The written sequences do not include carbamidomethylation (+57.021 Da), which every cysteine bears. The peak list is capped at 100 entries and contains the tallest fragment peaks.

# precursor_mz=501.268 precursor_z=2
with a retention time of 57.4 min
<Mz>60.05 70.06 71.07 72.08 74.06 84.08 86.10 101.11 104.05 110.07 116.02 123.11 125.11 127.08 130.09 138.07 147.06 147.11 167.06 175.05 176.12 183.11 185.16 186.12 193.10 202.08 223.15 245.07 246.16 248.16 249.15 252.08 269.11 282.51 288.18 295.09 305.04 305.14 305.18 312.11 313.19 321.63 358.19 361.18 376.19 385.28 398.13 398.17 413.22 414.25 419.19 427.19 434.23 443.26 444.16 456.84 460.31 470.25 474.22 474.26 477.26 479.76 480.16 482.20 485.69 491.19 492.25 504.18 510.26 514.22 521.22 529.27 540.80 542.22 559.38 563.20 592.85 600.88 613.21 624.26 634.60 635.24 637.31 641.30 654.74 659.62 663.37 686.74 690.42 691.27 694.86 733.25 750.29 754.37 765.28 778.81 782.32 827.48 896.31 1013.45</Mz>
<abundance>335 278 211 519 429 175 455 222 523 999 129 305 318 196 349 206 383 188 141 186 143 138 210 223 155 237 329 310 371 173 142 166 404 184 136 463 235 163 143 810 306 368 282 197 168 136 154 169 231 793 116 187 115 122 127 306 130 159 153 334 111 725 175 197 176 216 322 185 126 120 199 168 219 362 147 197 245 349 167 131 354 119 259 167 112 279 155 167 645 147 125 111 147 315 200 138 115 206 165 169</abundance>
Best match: [+43.0058]-MHMVVLTK (prob. 0.90)
Molecular formula: C43H76N12O11S2
Calculated mass: 1000.5198 Da
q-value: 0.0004
Protein's organism: Haloferax mediterranei
Stretches of unproven order: none
Peaks accounted for:
72.08,imm(V)
74.06,imm(T)
84.08,imm(K-17)
86.10,imm(L/I)
101.11,imm(K)
104.05,imm(M)
110.07,imm(H)
147.06,a1
147.11,y1
175.05,b1
248.16,y2
312.11,b2
414.25,y7^2
443.26,MVVL internal
460.31,y4
492.25,prec-18^2
542.22,b4
559.38,y5
641.30,b5
690.42,y6
754.37,b6
827.48,y7

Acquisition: Sample from Haloferax mediterranei ATCC 33500. Sample details: strain: R-4 (ATCC 33500); material: membrane fraction (detergent micelles); genotype: wild type; treatment: anaerobic with 50 mM nitrate (denitrifying); time: 6 days anaerobic incubation; medium: 20% salt water with 0.5% yeast extract; extract: Triton X-100 solubilised membrane proteins; method: reversed-phase peptide LC, positive ESI QTOF, Auto MS/MS. The peptides result from digestion with trypsin. Dissociation method: CID.